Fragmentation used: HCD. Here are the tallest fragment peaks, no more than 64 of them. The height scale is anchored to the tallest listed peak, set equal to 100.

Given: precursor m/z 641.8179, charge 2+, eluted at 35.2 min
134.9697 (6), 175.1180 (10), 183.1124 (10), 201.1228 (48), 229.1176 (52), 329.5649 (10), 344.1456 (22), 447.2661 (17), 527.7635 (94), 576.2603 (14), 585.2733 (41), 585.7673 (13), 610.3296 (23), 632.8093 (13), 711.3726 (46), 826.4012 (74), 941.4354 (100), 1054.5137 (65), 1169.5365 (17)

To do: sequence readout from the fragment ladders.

At charge 2+, a precursor m/z of 641.8179 gives a neutral mass of 1281.621 Da.

y series read C-terminus first; origin at water plus a proton (19.018):
y1 175.1180: +156.1002 = R
y? 447.2661: +272.1481 = residues left unassigned
y? 610.3296: +163.0635 = Y
y? 711.3726: +101.0430 = T
y? 826.4012: +115.0286 = D
y? 941.4354: +115.0342 = possibly D
y? 1054.5137: +113.0783 = L/I
y? 1169.5365: +115.0228 = D
Final y -> MH+: 113.09 = L/I

Combined: LDL(115.0342 Da)DTY(272.1481 Da)R. These steps give only the mass of each gap. Each L may be isoleucine.

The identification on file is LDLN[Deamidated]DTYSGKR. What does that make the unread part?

Gap 115.0342 -> N[Deamidated] (115.027)
Gap 272.1481 -> SGK (272.148)
Total: 1281.620 Da calculated, 1281.621 Da from the precursor.

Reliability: secure
Ions assigned:
- 941.44: y8
- 527.76: y9²⁺
- 826.40: y7
- 1054.51: y9
- 229.12: b2
- 201.12: a2
- 711.37: y6
- 585.27: y10²⁺
- 610.33: y5
- 344.15: internal-DLN[Deamidated]
- 447.27: y4
- 1169.54: y10
- 576.26: y10-H2O²⁺
- 632.81: prec-H2O²⁺
- 175.12: y1